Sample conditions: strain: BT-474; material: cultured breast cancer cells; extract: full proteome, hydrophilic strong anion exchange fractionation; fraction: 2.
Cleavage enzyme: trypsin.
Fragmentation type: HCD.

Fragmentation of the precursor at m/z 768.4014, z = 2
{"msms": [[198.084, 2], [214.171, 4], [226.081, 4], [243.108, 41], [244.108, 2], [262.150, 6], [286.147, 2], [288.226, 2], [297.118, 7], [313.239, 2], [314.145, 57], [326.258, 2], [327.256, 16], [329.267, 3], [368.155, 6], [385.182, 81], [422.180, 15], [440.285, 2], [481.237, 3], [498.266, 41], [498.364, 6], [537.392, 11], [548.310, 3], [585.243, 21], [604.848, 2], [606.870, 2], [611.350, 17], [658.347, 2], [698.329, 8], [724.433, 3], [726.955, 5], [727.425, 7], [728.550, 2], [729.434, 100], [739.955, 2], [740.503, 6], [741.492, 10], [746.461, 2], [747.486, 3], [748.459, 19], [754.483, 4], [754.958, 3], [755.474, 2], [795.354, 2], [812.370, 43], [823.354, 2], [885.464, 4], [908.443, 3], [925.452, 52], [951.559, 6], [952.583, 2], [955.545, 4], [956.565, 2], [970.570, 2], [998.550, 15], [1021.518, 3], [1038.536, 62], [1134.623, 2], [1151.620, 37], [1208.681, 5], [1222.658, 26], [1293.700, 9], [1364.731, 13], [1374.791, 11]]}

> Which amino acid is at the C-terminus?
R, that is, arginine.

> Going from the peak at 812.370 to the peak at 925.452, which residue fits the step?
The residue matching the gap of 113.082 is leucine or isoleucine (L/I), residue mass 113.084.

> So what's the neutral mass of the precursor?
Evaluating 2 × (m/z − 1.00728) gives 1534.788 Da.

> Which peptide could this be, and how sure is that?
[Carbamyl]-QAAAIILNIYC[Carbamidomethyl]SR
ID confidence: 0.99

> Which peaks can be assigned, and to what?
b2-NH3 (226.081) | b2 (243.108) | y2 (262.150) | a3 (286.147) | b3-NH3 (297.118) | b3 (314.145) | b4-NH3 (368.155) | b4 (385.182) | y3 (422.180) | b5-NH3 (481.237) | b5 (498.266) | y4 (585.243) | b6 (611.350) | y5 (698.329) | b7 (724.433) | y6 (812.370) | y7 (925.452) | b9 (951.559) | y8-NH3 (1021.518) | y8 (1038.536) | y9 (1151.620) | y10 (1222.658) | y11 (1293.700) | y12 (1364.731)

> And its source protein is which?
Stalled ribosome sensor GCN1 (GCN1, Q92616), residues 2169 to 2181.

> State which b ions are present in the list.
b2, b3, b4, b5, b6, b7 and b9.